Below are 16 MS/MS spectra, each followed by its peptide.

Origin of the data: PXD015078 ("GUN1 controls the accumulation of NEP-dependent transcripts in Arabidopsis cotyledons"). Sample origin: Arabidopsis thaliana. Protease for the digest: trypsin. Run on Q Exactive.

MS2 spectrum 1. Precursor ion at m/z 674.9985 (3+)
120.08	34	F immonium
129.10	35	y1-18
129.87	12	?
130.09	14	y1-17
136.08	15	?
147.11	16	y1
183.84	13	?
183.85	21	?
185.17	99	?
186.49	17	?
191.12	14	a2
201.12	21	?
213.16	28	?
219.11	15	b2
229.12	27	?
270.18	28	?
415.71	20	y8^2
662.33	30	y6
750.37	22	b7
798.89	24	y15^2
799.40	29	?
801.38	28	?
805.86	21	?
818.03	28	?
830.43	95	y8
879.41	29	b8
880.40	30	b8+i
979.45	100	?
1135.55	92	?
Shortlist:
  AFAHPPEELNSPASHFSGK: 90%
Modified residues: none

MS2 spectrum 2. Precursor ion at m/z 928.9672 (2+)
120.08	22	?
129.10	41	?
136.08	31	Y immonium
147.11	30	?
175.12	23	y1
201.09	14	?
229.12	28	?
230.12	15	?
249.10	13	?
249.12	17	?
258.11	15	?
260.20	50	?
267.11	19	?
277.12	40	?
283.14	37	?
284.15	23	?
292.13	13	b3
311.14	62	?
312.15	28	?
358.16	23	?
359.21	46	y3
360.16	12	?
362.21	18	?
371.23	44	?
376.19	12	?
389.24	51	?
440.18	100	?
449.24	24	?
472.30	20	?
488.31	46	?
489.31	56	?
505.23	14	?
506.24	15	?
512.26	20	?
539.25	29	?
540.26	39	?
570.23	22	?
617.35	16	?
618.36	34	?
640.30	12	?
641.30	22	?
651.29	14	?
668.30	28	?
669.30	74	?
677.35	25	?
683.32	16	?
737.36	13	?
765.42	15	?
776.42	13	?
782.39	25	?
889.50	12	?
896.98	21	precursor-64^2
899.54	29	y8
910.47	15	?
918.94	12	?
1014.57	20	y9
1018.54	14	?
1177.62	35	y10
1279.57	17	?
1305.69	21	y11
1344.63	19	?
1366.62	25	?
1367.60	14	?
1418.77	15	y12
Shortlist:
  YAGM(ox)LQYDGELKLPSR: 90%
Modified residues: oxidation on M4

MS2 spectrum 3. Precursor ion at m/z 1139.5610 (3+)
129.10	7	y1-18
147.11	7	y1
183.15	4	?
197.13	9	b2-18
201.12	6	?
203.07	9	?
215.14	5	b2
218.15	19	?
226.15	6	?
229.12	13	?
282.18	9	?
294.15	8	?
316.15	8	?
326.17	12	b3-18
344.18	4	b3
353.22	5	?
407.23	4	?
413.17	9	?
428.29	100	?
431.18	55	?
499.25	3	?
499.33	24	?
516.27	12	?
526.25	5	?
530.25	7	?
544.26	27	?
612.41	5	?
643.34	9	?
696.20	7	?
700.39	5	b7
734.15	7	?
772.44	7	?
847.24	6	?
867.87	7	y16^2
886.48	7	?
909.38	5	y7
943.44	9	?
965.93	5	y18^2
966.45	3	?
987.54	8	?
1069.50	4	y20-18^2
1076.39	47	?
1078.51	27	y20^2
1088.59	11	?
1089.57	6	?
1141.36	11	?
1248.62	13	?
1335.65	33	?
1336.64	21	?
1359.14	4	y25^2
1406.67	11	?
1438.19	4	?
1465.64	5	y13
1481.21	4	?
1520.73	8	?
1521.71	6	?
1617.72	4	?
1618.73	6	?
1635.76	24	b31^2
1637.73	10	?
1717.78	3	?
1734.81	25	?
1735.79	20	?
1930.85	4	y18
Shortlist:
  ITEISGVIVSFDPKPVPGDWNGAGAHC(cam)NYSTK: 90%
Modified residues: carbamidomethylation on C27

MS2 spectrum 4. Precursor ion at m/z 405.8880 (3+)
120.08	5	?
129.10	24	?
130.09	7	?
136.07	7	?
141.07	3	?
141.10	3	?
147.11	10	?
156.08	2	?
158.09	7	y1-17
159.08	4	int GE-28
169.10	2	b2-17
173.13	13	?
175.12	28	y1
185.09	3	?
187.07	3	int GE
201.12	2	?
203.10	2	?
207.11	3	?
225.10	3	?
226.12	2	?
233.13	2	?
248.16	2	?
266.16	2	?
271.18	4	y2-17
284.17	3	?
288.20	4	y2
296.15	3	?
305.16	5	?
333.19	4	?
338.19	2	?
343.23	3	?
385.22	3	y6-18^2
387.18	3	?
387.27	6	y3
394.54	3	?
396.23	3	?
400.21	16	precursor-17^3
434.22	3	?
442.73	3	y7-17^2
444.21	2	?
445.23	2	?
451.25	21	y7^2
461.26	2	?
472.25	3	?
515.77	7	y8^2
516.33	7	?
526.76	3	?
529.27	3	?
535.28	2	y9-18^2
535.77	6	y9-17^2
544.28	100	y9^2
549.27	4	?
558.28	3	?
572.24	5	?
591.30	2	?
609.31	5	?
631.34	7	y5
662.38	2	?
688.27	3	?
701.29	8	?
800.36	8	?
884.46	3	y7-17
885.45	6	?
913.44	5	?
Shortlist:
  KGENRDEVLR: 99%
Modified residues: none

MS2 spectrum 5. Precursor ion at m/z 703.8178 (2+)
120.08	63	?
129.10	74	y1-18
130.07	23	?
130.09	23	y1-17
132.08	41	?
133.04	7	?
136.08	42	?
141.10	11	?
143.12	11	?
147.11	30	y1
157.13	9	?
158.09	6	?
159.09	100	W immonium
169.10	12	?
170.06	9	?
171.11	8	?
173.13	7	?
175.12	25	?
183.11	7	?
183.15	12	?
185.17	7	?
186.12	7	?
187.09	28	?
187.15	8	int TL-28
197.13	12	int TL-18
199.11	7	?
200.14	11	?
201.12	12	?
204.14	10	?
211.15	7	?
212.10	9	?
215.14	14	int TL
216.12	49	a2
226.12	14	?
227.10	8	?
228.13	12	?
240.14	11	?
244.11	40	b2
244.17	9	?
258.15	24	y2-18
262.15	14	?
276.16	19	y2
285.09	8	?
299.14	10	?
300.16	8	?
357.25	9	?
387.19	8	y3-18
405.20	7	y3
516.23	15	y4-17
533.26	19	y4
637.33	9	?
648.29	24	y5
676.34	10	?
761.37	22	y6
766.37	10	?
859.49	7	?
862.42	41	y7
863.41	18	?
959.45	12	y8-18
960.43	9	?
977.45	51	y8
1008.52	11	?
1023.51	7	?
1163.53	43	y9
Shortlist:
  GWWDTLDQEEK: 99%
Modified residues: none

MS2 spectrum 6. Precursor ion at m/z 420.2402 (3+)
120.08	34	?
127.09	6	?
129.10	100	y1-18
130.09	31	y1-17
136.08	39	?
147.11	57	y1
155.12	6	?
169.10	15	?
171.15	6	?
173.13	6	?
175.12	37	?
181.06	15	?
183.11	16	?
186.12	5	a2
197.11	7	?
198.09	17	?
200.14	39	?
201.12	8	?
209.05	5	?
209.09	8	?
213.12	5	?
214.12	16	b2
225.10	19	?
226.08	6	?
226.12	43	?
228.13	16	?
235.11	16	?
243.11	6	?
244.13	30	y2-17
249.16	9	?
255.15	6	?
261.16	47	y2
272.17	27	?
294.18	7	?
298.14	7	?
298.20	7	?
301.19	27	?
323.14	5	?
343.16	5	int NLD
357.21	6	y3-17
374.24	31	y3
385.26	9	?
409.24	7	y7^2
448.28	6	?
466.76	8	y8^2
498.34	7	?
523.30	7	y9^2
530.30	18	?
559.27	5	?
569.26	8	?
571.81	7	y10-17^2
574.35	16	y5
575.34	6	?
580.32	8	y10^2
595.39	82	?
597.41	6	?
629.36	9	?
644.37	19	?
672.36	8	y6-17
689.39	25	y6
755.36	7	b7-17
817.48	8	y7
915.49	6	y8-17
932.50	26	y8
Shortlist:
  VNLDKDSILNK: 99%
Modified residues: none

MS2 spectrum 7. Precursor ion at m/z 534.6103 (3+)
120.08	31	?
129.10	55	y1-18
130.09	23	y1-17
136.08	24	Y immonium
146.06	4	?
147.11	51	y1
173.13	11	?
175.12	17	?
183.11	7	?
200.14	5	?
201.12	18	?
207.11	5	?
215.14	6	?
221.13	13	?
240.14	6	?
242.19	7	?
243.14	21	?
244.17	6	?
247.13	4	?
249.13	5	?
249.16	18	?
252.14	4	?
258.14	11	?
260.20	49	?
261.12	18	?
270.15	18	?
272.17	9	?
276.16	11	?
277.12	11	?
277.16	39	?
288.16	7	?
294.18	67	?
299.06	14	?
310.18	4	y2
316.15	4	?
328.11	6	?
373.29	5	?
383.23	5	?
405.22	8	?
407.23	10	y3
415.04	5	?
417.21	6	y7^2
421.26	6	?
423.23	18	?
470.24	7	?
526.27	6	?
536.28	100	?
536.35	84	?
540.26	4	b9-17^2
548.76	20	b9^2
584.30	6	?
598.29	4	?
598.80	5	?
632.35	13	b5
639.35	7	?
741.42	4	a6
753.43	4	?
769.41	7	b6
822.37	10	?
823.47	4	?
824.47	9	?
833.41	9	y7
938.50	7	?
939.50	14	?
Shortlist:
  RVYVNHPDDVPYK: 99%
Modified residues: none

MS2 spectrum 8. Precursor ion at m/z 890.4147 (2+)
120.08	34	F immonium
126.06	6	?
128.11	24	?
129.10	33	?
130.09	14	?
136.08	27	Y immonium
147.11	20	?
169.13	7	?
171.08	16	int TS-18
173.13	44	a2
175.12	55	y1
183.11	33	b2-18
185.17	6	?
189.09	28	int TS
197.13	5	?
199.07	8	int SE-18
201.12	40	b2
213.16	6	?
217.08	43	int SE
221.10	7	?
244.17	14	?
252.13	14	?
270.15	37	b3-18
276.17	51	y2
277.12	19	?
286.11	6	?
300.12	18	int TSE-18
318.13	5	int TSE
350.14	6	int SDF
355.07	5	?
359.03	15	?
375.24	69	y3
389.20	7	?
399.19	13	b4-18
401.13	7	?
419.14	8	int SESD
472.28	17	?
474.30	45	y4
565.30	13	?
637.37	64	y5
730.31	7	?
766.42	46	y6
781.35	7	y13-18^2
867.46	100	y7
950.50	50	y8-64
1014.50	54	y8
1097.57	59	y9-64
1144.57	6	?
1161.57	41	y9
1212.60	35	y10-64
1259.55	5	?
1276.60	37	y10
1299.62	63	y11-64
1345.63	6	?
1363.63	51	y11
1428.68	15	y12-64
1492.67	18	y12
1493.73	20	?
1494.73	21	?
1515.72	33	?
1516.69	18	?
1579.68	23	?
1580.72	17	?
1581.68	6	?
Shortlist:
  VTSESDFM(ox)TEYVVTR: 99%
Modified residues: oxidation on M8

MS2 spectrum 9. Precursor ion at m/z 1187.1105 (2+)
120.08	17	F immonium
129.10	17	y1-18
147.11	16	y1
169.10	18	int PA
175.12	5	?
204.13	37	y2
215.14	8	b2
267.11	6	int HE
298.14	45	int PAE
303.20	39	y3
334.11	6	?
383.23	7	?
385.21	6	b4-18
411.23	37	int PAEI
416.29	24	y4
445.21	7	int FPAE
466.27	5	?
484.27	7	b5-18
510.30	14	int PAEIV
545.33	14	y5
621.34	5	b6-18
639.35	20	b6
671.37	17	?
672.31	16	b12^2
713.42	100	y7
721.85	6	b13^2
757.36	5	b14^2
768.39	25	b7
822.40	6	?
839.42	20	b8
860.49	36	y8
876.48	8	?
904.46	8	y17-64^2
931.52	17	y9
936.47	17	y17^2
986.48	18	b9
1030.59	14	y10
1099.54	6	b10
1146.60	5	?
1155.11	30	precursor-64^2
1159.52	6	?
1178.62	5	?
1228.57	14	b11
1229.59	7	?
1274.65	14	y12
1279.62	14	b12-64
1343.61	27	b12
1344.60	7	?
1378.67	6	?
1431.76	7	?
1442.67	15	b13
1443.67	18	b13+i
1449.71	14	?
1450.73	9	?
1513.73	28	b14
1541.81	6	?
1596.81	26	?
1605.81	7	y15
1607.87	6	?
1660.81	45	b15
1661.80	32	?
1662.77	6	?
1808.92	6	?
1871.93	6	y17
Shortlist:
  TLTSVHEAM(ox)LEDVAFPAEIVGK: 99%
Modified residues: oxidation on M9

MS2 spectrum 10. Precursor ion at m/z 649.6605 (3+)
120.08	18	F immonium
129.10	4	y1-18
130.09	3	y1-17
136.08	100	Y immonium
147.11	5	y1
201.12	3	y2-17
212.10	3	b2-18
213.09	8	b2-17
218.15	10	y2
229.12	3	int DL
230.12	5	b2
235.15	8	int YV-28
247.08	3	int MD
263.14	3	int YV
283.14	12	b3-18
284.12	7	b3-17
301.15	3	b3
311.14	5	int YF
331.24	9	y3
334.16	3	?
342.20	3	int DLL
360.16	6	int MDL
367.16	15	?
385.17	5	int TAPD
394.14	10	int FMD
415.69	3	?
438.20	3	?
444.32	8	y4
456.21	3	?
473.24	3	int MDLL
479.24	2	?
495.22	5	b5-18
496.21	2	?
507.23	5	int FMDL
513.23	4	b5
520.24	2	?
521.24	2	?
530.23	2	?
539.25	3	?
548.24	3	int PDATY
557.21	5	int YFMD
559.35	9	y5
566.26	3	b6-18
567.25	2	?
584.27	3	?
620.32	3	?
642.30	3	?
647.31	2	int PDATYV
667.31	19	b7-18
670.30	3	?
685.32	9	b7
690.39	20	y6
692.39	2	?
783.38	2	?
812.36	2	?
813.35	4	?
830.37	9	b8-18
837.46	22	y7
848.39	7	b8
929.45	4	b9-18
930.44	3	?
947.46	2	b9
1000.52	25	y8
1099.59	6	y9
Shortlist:
  QTAPDATYVYFMDLLAK: 99%
Modified residues: none

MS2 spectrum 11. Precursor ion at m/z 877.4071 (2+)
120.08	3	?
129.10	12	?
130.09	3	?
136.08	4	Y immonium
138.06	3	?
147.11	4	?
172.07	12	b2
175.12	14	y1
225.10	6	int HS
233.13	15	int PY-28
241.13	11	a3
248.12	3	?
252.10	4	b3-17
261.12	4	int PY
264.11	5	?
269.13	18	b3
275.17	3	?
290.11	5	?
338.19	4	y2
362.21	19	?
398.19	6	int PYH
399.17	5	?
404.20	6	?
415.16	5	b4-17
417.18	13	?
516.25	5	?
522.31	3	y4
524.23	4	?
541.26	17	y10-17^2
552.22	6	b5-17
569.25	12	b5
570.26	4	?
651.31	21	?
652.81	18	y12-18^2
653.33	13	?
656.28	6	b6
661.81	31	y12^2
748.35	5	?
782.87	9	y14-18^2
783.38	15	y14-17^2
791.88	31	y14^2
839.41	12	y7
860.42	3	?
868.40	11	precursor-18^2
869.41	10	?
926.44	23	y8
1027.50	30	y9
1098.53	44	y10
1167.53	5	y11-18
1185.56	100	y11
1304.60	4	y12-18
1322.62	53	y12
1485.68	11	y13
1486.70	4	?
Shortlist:
  GNPYHSATSGEMAIYR: 99%
Modified residues: none

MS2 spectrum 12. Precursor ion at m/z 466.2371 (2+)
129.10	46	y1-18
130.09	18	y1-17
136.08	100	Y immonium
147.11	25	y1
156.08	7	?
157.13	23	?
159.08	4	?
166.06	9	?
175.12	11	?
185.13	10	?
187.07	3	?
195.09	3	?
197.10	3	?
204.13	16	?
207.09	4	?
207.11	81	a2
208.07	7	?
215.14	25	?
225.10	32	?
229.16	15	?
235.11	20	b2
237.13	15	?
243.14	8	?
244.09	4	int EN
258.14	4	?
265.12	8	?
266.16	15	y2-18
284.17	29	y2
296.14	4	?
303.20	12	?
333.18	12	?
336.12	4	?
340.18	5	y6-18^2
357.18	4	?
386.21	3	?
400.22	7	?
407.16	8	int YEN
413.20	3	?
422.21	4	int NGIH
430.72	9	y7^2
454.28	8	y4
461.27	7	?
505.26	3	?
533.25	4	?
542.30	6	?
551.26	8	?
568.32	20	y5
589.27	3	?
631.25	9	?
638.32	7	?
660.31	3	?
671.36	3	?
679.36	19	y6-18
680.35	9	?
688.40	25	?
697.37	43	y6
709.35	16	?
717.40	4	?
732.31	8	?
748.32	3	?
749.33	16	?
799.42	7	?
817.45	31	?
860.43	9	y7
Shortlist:
  AYENGIHK: 99%
Modified residues: none

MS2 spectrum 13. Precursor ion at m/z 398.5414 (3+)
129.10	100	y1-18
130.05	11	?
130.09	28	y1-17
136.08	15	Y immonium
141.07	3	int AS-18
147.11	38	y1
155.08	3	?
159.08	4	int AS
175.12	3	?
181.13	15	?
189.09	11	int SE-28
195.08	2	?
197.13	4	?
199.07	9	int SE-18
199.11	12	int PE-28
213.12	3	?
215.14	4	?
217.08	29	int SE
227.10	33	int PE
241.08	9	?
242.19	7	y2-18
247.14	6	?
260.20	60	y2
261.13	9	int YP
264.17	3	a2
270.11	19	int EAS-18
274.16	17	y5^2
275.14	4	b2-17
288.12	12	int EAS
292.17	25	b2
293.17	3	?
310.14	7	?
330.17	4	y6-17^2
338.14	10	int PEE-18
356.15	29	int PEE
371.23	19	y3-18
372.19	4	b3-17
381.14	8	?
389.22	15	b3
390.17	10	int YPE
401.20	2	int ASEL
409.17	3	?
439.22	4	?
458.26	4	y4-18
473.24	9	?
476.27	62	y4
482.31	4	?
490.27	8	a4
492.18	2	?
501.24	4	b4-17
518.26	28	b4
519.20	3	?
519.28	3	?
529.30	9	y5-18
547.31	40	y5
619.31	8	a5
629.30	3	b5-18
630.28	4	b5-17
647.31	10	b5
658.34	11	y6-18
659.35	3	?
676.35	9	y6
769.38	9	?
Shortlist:
  KYPEEASELK: 99%
Modified residues: none

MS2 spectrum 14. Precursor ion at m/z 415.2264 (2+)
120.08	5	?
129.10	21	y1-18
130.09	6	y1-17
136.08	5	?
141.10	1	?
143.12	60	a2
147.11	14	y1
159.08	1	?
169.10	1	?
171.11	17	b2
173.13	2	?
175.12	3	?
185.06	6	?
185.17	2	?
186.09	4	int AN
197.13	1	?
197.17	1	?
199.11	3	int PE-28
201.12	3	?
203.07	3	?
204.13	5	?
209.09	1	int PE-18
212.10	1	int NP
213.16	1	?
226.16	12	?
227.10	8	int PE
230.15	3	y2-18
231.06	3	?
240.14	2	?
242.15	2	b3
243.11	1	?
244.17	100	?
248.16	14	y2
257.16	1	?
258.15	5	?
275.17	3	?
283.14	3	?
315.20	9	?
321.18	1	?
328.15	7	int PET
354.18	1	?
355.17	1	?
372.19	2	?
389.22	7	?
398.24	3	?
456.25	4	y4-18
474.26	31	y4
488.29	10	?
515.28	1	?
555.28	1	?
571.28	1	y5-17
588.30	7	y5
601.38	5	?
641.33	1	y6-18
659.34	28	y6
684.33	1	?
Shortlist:
  GIANPETK: 99%
Modified residues: none

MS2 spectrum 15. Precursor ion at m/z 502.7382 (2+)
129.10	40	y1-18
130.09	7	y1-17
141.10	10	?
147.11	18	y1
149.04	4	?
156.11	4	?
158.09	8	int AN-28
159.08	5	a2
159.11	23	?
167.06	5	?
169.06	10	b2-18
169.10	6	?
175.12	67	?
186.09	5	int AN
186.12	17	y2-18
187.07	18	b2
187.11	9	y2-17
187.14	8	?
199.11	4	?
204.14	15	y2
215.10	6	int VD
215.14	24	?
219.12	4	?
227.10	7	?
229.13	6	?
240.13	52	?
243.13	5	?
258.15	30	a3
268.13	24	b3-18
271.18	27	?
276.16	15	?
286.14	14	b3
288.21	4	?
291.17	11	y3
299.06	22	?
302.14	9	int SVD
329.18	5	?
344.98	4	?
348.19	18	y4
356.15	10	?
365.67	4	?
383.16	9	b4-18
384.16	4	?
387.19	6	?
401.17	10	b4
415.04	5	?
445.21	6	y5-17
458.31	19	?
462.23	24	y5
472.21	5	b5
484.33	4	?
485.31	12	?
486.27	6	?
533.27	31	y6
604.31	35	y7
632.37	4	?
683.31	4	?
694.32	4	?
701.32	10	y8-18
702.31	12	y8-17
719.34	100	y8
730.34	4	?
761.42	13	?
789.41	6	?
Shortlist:
  (ac)-GSVDAANGSGK: 99%
Modified residues: acetylation on the N-terminus

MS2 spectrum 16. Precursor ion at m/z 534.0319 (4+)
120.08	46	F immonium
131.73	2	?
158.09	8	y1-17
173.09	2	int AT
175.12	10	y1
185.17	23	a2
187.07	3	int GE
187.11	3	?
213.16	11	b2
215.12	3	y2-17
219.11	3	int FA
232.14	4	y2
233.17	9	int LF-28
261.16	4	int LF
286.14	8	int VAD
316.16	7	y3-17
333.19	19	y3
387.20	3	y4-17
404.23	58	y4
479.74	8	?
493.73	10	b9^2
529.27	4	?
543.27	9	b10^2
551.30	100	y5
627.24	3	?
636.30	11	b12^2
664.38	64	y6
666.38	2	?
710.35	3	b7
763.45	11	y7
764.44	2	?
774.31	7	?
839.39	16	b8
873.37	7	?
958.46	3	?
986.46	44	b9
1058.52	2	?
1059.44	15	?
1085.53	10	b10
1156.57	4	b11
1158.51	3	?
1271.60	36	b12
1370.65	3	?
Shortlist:
  VISSHGEEFVADVVLFATGR: 99%
Modified residues: none